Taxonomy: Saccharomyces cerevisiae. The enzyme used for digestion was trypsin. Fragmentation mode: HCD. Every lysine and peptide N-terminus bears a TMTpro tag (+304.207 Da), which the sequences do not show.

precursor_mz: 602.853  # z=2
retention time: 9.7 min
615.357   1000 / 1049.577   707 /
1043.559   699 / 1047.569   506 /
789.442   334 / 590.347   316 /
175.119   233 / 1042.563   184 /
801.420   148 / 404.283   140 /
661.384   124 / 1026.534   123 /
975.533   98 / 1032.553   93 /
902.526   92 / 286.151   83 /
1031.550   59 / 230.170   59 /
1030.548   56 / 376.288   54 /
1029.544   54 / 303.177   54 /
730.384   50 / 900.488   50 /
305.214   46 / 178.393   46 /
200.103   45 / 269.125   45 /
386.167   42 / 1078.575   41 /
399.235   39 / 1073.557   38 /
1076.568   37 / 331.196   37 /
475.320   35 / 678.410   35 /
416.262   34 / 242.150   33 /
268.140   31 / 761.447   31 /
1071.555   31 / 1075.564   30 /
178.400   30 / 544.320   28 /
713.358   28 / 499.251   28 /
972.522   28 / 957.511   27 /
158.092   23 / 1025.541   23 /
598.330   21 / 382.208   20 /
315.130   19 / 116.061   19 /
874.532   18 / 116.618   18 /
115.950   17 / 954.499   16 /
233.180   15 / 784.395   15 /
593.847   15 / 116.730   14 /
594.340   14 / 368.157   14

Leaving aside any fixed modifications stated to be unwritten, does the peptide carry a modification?
No reportable modification.

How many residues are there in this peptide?
The peptide has 8 residues.

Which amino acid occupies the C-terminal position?
R = arginine.

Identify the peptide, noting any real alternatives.
VADAQIQR [0.99]

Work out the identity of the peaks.
y_5 615.357
b_5 789.442
b_3 590.347
y_1 175.119
y_7 801.420
b_1 404.283
b_4 661.384
b_6 902.526
y_2-NH3 286.151
a_1 376.288
y_2 303.177
y_6 730.384
whole tag 305.214
AQ internal 200.103
ADAQ internal 386.167
y_3-NH3 399.235
b_2 475.320
y_3 416.262
QI internal 242.150
a_5 761.447
y_4 544.320
y_6-NH3 713.358
y_1-NH3 158.092
y_5-NH3 598.330
DAQ internal 315.130
a_6 874.532
y_7-NH3 784.395
prec-H2O(2+) 593.847
prec-NH3(2+) 594.340

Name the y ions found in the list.
y1, y2, y3, y4, y5, y6 and y7.